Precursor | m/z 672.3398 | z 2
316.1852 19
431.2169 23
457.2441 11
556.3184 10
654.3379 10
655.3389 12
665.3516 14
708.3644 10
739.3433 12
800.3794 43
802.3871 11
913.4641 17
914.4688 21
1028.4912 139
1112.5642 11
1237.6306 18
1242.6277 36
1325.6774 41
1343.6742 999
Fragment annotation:
457.2441,y(3) +FYK
556.3184,y(4) +V
800.3794,y(6) +ED
913.4641,y(7) +I
1028.4912,y(8) +D
1242.6277,y(9) +K[+86.0368]
316.1852,b(2) +TK[+86.0368]
431.2169,b(3) +D
655.3389,b(5)-H2O
1343.6742,precursor
Rank 1: TK[+86.0368]DIEDVFYK
P(correct): 0.90
Formula: C62H94N12O21
Calculated mass: 1342.6656 Da
Intensity explained: 90%
Backbone bonds with an ion: 6 of 9
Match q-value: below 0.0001
Protein: Serine/arginine-rich splicing factor 1 (Srsf1, Q6PDM2)
Residues: 29-38
Neutral mass: 1342.665 Da
Residues the ladder does not order: E5-D6, F8-K10

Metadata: The analysed material came from Mus musculus. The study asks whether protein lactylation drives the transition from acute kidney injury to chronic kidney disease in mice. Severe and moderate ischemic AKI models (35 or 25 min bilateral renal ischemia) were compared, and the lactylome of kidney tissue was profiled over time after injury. Conditions of this sample: material: kidney. For digestion, trypsin was used. Instrument used: timsTOF Pro. Fragment peaks have been charge-reduced to 1+ wherever their charge could be determined.